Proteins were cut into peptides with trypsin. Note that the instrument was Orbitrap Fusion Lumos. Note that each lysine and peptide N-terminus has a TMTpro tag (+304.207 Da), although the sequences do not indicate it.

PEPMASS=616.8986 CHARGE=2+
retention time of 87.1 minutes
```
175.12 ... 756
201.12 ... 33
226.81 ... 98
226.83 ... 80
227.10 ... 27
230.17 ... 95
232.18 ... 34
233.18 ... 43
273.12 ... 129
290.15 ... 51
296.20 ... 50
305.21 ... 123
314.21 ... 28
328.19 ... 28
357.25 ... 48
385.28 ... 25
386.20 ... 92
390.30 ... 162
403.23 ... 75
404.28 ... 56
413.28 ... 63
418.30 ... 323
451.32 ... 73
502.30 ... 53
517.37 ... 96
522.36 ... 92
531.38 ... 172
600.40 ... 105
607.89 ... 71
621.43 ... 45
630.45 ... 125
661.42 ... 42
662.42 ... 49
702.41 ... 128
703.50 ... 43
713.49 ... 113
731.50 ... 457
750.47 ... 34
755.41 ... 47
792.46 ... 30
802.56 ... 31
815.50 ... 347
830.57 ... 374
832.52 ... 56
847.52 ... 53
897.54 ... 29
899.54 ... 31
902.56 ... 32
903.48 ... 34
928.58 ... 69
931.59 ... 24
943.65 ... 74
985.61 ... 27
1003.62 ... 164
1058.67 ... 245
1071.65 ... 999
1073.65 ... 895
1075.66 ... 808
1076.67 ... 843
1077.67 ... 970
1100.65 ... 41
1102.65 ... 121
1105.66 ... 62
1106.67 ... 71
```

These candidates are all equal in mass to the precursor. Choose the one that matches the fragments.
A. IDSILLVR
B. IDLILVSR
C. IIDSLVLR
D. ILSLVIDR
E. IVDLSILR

D: ILSLVIDR.

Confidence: almost certain
Labelled peaks:
175.12	y1
273.12	y2-NH3
290.15	y2
296.20	internal LSL-H2O
305.21	intact tag
314.21	internal LSL
328.19	internal VID
386.20	y3-NH3
390.30	a1
403.23	y3
413.28	internal LSLV
418.30	b1
502.30	y4
531.38	b2
600.40	b3-H2O
607.89	p-H2O^2+
702.41	y6
703.50	a4
713.49	b4-H2O
731.50	b4
815.50	y7
830.57	b5
943.65	b6
1058.67	b7